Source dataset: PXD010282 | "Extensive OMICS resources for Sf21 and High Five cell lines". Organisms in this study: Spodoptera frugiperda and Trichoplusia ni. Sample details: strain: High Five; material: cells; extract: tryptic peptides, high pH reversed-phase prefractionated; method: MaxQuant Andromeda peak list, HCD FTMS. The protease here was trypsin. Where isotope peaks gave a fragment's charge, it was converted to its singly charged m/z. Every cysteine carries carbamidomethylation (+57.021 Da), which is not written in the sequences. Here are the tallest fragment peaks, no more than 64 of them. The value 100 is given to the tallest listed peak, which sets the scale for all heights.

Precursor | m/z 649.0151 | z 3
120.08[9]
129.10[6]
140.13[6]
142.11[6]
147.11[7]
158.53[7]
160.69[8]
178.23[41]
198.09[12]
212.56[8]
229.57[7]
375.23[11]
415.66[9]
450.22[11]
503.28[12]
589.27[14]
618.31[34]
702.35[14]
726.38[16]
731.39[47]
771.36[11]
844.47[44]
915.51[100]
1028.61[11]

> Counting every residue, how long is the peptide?
The peptide is 17 residues long.

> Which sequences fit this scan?
1. VDNM[+15.9949]IIQSIALLDQLDK	confident

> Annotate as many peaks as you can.
y_1 = 147.11, y_3 = 375.23, y_4 = 503.28, y_5 = 618.31, y_6 = 731.39, y_7 = 844.47, y_8 = 915.51, y_9 = 1028.61, b_5 = 589.27, b_6 = 702.35, y_1-H2O = 129.10

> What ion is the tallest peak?
m/z 915.51 is due to y_8, that is, the last 8 residues (ALLDQLDK), charge 1+.